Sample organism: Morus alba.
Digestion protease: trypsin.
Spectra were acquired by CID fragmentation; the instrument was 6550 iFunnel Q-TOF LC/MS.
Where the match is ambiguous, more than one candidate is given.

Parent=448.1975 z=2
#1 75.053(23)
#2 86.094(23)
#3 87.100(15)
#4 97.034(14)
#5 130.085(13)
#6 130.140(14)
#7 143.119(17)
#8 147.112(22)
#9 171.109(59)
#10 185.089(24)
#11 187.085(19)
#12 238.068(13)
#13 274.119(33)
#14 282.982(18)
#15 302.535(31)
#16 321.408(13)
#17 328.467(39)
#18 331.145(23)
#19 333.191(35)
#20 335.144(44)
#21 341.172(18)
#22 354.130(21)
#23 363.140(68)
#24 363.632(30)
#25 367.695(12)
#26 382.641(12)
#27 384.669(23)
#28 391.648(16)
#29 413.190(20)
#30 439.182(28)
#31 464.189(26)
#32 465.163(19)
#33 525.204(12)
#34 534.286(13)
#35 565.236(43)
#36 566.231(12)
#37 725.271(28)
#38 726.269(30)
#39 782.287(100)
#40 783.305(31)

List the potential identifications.
LGC[+57.0215]TEC[+57.0215]R
Probability: 90%

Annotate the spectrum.
782.29 -> y6+ | 363.14 -> y5++ | 171.11 -> b2+ | 335.14 -> y2+ | 565.24 -> y4+ | 274.12 -> y4-H2O++ | 439.18 -> parent-H2O++ | 725.27 -> y5+ | 464.19 -> y3+ | 331.15 -> b3+ | 86.09 -> immonium L/I | 354.13 -> y5-H2O++ | 143.12 -> a2+ | 391.65 -> y6++ | 382.64 -> y6-H2O++

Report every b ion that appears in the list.
b2 and b3.

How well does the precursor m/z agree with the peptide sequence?
A theoretical m/z of 448.1917 puts the error at +13.0 ppm.